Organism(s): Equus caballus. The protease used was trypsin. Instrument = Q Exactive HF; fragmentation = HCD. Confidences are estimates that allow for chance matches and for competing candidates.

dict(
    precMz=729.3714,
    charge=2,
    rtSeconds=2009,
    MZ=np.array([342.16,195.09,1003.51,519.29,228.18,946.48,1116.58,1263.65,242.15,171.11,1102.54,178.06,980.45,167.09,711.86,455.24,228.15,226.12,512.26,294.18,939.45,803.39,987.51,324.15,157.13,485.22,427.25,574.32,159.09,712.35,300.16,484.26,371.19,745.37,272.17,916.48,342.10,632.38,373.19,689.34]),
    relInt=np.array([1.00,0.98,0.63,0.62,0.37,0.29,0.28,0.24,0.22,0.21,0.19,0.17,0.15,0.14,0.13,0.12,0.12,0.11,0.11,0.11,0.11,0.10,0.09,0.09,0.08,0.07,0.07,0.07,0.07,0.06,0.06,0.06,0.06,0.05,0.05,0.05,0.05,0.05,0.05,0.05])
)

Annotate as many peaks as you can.
ion	m/z
a2	167.09
int IG	171.11
b2	195.09
int PQ	226.12
y2	294.18
b3-H2O	324.15
b3	342.16
int PQF	373.19
a4	427.25
b4	455.24
b5	512.26
y4	519.29
y5	632.38
b9	939.45
y8	946.48
y9	1003.51
y10	1116.58
y11	1263.65

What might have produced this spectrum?
GHFIGPGC(cam)LPQFK (0.99)

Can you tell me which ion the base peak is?
Identity of m/z 342.16: b3 - the first 3 residues (GHF), charge 1+.

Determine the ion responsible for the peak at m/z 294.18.
m/z 294.18 is assigned as y2, that is, the last 2 residues (FK), charge 1+.

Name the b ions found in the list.
b2, b3, b4, b5 and b9.

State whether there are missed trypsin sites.
Missed cleavages: none.